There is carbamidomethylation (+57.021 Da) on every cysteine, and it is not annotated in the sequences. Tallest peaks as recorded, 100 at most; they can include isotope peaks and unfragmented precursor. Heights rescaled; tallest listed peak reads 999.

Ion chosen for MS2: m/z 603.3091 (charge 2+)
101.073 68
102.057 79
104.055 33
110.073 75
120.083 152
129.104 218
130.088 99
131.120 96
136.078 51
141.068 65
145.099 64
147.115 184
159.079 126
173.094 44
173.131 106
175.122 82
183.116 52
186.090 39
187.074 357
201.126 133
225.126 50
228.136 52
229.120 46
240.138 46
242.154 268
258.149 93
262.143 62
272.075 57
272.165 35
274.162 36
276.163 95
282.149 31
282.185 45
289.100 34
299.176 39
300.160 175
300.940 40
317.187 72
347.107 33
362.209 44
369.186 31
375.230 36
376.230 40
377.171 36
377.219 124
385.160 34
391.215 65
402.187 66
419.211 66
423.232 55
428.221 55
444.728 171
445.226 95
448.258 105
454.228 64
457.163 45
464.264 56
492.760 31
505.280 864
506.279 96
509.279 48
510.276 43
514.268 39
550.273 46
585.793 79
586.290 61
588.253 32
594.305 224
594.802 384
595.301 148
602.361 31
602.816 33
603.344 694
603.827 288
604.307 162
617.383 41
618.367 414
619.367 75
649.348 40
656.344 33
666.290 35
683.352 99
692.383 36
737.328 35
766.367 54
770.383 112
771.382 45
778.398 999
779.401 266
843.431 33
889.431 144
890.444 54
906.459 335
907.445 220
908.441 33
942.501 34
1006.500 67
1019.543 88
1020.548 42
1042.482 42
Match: GELQCIGATTR
Match confidence: 99%
Close rivals: none
Error: +13.8 ppm | Share of listed intensity explained: 54% | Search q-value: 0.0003 | Precursor neutral mass: 1204.604 Da
Peak annotations: 101.07: immonium Q | 102.06: immonium E | 145.10: int(AT-CO) | 159.08: a2 | 173.09: int(AT) | 175.12: y1 | 187.07: b2 | 242.15: int(LQ) | 272.17: a3 | 282.15: b3-H2O | 289.10: int(QC) | 300.16: b3 | 377.22: y3 | 402.19: int(LQC) | 428.22: b4 | 444.73: y8-H2O++ | 445.23: y8-H2O++ isotope | 448.26: y4 | 505.28: y5 | 506.28: y5 isotope | 510.28: y9++ | 588.25: b5 | 594.31: parent-H2O++ | 594.80: parent-NH3++ | 595.30: parent-NH3++ isotope | 618.37: y6 | 619.37: y6 isotope | 778.40: y7 | 779.40: y7 isotope | 889.43: y8-NH3 | 906.46: y8 | 1019.54: y9 | 1020.55: y9 isotope

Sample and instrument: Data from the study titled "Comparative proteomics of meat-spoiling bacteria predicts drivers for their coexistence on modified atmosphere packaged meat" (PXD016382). Recorded for this sample: material: bacterial cells; medium: meat simulation medium; time: exponential growth phase. Proteins were subjected to digestion with trypsin. Note that the data were acquired on Q Exactive HF-X with HCD fragmentation.